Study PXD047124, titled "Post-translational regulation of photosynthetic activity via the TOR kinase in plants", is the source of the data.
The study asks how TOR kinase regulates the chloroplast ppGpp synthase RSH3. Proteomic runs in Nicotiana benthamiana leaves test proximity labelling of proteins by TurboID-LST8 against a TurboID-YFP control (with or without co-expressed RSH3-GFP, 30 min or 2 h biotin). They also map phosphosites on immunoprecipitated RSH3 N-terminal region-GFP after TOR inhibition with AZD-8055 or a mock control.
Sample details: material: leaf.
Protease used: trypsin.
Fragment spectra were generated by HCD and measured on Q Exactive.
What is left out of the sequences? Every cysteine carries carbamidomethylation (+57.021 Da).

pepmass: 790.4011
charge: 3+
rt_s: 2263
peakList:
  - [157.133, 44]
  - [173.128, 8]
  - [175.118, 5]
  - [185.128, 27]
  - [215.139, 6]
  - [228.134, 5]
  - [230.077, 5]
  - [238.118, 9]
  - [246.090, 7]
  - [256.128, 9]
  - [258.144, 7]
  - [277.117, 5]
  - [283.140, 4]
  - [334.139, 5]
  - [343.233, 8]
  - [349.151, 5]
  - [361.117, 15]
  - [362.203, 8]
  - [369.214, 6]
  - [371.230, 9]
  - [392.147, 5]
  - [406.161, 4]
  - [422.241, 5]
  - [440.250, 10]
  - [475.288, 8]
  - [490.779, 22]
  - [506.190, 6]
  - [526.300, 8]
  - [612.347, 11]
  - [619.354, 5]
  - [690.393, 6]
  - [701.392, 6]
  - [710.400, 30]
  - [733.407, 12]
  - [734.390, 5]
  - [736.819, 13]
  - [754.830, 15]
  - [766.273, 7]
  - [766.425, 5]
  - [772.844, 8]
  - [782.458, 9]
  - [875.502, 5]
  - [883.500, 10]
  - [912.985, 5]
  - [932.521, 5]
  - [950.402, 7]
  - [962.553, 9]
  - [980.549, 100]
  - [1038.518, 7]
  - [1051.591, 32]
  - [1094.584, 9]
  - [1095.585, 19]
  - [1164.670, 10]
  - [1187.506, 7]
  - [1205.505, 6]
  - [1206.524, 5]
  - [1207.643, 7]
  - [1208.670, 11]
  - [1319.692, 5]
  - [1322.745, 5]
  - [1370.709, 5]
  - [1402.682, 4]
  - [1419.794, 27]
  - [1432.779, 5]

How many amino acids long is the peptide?
The peptide has 23 residues.

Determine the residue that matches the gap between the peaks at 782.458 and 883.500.
For a gap of 101.042, the match is threonine (T), with residue mass 101.048.

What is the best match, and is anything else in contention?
{"AIMNDFEEPGTLAPTGLHLGGTK": "99%"}

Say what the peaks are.
y4	362.20
y5 +L	475.29
y6 +H	612.35
y8 +GL	782.46
y9 +T	883.50
y10 +P	980.55
y10^2+	490.78
y11 +A	1051.59
y11^2+	526.30
y12 +L	1164.67
y14 +GT	1322.75
y15 +P	1419.79
y15^2+	710.40
y18^2+ +FEE	912.99
b2 +AI	185.13
b8	950.40
b11 +PGT	1205.51
y10-H2O	962.55
y15-H2O^2+	701.39
b11-H2O	1187.51
a2	157.13
internal TL	215.14
internal LGG	228.13
internal ND	230.08
internal PGT-H2O	238.12
internal MN	246.09
internal PGT	256.13
internal FE	277.12
internal MND	361.12
internal PGTL	369.21
internal DFE	392.15
internal FEE	406.16
internal PGTLA	440.25
internal NDFE	506.19
internal PTGLHL	619.35

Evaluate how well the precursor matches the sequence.
A theoretical m/z of 790.3984 puts the error at +3.4 ppm.

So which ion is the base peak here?
Peak at m/z 980.549, assigned y10: the last 10 residues (PTGLHLGGTK), charge 1+.